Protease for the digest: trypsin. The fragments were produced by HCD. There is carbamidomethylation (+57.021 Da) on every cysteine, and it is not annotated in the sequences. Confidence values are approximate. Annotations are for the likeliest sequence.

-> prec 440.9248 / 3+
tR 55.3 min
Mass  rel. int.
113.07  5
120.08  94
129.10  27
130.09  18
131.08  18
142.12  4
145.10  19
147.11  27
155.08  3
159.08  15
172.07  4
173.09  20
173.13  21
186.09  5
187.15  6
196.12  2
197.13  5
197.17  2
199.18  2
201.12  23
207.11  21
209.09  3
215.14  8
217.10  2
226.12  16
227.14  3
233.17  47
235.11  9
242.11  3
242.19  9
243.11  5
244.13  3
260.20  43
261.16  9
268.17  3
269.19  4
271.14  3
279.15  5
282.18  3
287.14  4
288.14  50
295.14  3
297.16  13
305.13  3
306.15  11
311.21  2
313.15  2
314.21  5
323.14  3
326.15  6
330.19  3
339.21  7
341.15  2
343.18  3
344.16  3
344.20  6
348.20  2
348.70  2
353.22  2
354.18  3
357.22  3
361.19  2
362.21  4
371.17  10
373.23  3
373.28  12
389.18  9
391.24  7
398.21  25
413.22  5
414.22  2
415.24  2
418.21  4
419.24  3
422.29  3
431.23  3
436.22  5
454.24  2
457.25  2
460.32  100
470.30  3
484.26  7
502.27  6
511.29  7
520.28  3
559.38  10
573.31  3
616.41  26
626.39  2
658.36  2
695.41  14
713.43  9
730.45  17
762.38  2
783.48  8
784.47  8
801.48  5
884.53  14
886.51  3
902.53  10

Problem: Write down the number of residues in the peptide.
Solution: Number of residues: 13.

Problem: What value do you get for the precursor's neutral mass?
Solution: (m/z − 1.00728) × 3 = 1319.753 Da.

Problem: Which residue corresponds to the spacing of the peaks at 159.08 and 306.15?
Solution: Taking the difference yields 147.07, in agreement with phenylalanine (F), residue mass 147.07.

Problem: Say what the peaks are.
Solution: 120.08 immonium F, 129.10 y1-H2O, 130.09 y1-NH3, 131.08 a2, 145.10 internal TA-CO, 147.11 y1, 155.08 internal TA-H2O, 159.08 b2, 172.07 internal NG, 173.09 internal TA, 173.13 internal SL-CO, 186.09 internal AN, 187.15 y3++, 197.13 internal IT-H2O, 201.12 internal SL, 207.11 internal SF-CO, 215.14 internal IT, 217.10 internal SF-H2O, 226.12 internal GVS-H2O, 233.17 internal FI-CO, 235.11 internal SF, 242.19 y2-H2O, 243.11 internal ANG, 244.13 internal GVS, 260.20 y2, 261.16 internal FI, 271.14 internal NGV, 287.14 internal TAN, 288.14 b3-H2O, 306.15 b3, 314.21 internal SLL, 344.16 internal TANG, 344.20 internal FIT-H2O, 357.22 y7-NH3++, 362.21 internal FIT, 373.28 y3, 391.24 a4, 419.24 b4, 460.32 y4, 502.27 b5-H2O, 520.28 b5, 559.38 y5, 573.31 b6-H2O, 616.41 y6, 713.43 y7-NH3, 730.45 y7, 762.38 b8, 783.48 y8-H2O, 784.47 y8-NH3, 801.48 y8, 884.53 y9-H2O, 902.53 y9

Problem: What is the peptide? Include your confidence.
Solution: ASFITANGVSLLK (0.99)

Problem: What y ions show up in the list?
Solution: y1, y2, y3, y4, y5, y6, y7, y8 and y9.

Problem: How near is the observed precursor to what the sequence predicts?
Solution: Against the calculated m/z of 440.9222, the error is +5.8 ppm.